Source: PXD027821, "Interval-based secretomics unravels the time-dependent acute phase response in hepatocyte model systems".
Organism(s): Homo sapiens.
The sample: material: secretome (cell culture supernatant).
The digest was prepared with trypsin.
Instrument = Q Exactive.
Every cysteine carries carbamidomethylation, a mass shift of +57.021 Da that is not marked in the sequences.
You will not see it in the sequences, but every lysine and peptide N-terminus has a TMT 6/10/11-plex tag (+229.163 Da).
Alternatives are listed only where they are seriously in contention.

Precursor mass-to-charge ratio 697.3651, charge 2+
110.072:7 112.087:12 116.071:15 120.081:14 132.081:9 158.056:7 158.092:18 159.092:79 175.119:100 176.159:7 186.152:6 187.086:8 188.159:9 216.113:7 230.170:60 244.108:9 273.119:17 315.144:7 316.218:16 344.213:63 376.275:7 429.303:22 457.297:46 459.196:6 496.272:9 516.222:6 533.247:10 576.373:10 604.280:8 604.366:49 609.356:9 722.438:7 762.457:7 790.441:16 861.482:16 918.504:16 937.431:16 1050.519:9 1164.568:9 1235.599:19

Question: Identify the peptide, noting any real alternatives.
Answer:
* NLFWAGWDR, probability 99%

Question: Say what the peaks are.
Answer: immonium R-NH3 (112.09); immonium F (120.08); y1-NH3 (158.09); immonium W (159.09); y1 (175.12); int. GW-CO (216.11); intact tag (230.17); int. GW (244.11); y2-NH3 (273.12); int. WAG (315.14); a1 (316.22); b1 (344.21); a2 (429.30); b2 (457.30); y3-NH3 (459.20); y4-NH3 (516.22); y4 (533.25); a3 (576.37); y5 (604.28); b3 (604.37); b4 (790.44); b5 (861.48); b6 (918.50); y7 (937.43); y8 (1050.52)

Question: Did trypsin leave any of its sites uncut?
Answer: There are none.

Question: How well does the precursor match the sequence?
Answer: The computed m/z is 697.3644; the error is therefore +1.1 ppm.

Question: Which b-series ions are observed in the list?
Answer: b1, b2, b3, b4, b5 and b6.